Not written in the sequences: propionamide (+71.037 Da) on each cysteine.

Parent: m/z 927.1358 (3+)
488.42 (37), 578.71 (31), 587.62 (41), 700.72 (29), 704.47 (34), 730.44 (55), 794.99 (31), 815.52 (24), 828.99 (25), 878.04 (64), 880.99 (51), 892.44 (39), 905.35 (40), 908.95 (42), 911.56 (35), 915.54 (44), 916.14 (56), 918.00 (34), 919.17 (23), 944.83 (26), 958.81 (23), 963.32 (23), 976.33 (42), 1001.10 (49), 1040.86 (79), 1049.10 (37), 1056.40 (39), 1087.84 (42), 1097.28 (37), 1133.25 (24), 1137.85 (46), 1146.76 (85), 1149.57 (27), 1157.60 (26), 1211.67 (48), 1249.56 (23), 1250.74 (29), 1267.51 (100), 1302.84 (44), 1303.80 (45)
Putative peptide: IGEGHVSVIAGPCSVESEEQIVEIAR (confidence 90%)
Modifications: only the fixed ones
Bonds covered: 7 of 25
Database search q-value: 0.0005
Protein: 3-deoxy-7-phosphoheptulonate synthase (aroF, A0A4P9C9W5)
Position in protein: 90-115
Taxon: Eubacterium maltosivorans
Annotation: 1146.76 [b22^2], 1040.86 [b20^2], 1001.10 [y18^2], 1302.84 [y11], 908.95 [y16^2], 587.62 [y5], 892.44 [b9], 488.42 [y4], 1097.28 [b21^2], 700.72 [y6], 944.83 [y17^2]

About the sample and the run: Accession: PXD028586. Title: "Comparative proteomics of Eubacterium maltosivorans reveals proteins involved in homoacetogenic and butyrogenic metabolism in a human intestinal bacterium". Material from Eubacterium maltosivorans was analysed. The sample: material: cells; time: late exponential phase. The peptides come from proteins digested with trypsin. Which instrument and fragmentation? LTQ Orbitrap and CID. Fragment tolerance: 0.5 m/z.